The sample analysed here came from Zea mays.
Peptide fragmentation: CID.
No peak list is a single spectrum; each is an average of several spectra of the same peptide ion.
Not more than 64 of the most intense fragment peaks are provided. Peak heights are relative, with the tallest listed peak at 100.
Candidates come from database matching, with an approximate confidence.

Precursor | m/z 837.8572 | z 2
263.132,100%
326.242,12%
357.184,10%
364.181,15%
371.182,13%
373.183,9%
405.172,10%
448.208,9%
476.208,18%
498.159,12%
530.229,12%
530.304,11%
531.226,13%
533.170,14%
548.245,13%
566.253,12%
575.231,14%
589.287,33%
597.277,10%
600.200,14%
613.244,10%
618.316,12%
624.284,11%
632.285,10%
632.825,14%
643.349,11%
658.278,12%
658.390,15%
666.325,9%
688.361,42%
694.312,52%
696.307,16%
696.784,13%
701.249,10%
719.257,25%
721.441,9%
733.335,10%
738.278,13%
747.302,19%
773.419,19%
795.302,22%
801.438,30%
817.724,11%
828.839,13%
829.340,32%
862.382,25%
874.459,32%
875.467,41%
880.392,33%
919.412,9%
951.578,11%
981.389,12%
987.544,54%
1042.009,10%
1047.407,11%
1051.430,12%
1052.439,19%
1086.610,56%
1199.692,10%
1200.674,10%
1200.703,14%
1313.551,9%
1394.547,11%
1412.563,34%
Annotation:
y2 +PF 263.132
y3 +T 364.181
y7 738.278
y8 +G 795.302
y9 +W 981.389
b5 566.253
b7 +GA 694.312
b8 +W 880.392
b10 +GD 1052.439
b14 1412.563
b5-H2O 548.245
b8-H2O 862.382
b9-H2O 919.412
b14-H2O 1394.547
a7 666.325
prec-H2O^2 828.839
prec-NH3^2 829.340
internal PFGA 373.183
Candidate peptides:
1. TYGPFGAWGDGSDTPF: 90%
Modified residues: none | Elemental formula: C78H99N17O25 | Share of listed intensity explained: 36% | Order not shown by the fragments: T1-F5, G6-A7, G11-D13, P15-F16